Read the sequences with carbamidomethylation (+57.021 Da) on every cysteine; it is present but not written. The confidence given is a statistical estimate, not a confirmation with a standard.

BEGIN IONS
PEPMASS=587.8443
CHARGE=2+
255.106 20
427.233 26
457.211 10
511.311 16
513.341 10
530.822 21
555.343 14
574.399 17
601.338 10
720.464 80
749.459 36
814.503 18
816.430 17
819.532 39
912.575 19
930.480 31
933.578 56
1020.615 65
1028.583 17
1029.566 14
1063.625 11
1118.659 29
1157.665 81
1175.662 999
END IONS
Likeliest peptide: GPSNVFK[+86.0368]IVK
Confidence: 85%
Next best: none of these (prob. 15%)
Modified residues: hydroxyisobutyrylation on K7
Elemental formula: C55H91N13O15
Calculated monoisotopic mass: 1173.6758 Da
Precursor error: -1.5 ppm
Matched intensity: 17%
Order taken from the database: G1-P2, F6-K7, I8-V9
Peaks accounted for:
720.464 → y5
819.532 → y6
933.578 → y7
1020.615 → y8
816.430 → b7
1028.583 → b9

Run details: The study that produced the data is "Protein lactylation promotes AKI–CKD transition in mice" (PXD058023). The sample is from Mus musculus. Conditions of this sample: material: kidney. Cleaved with trypsin. The experiment used timsTOF Pro as its mass spectrometer. Charge deconvolution was applied to those fragments whose charge was readable.